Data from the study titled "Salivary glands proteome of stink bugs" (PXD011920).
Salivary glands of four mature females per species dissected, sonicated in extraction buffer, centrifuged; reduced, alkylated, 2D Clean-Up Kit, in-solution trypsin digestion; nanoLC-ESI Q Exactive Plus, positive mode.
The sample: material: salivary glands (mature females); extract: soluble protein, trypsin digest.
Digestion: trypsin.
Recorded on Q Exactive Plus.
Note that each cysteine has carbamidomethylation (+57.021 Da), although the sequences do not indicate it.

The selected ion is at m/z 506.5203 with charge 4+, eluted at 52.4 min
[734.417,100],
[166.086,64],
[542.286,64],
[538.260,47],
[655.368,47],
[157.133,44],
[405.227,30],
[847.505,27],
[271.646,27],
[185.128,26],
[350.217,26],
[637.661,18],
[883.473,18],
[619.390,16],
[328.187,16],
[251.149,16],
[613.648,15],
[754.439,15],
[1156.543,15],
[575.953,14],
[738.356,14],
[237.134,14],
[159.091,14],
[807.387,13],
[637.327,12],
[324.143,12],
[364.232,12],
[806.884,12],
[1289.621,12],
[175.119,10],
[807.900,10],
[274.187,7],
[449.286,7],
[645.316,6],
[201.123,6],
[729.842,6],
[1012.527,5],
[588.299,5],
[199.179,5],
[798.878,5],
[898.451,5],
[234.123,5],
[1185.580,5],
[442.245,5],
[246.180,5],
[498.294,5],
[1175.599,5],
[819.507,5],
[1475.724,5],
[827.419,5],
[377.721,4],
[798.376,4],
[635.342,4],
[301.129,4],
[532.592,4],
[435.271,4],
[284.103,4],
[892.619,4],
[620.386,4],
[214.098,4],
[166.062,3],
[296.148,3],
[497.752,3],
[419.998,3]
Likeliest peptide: LALIHWNYEEVLHMVR (very strong)
Chemical formula: C94H143N25O23S
Theoretical neutral mass: 2022.0509 Da
Precursor error: +0.6 ppm
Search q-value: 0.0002
Order not shown by the fragments: none
What each peak is: 542.29 (y4), 538.26 (y12 3+), 655.37 (y5), 157.13 (a2), 405.23 (y3), 271.65 (y4 2+), 185.13 (b2), 350.22 (int(VLH)), 637.66 (y15 3+ 13C), 883.47 (y7), 328.19 (y5 2+), 251.15 (int(IH)), 613.65 (y14 3+), 754.44 (y6), 575.95 (y13 3+), 738.36 (y11 2+), 159.09 (Imm-W), 807.39 (y12 2+ 13C), 637.33 (y15 3+), 324.14 (int(HW)), 364.23 (int(LIH)), 806.88 (y12 2+), 1289.62 (y10), 175.12 (y1), 274.19 (y2), 645.32 (y10 2+), 729.84 (y11-NH3 2+), 1012.53 (y8), 588.30 (y9 2+), 798.88 (y12-NH3 2+ 13C), 442.25 (y7 2+), 1175.60 (y9), 1475.72 (y11), 377.72 (y6 2+), 798.38 (y12-NH3 2+), 301.13 (int(WN)), 435.27 (int(ALIH)), 296.15 (int(HW-CO)), 497.75 (b8-NH3 2+)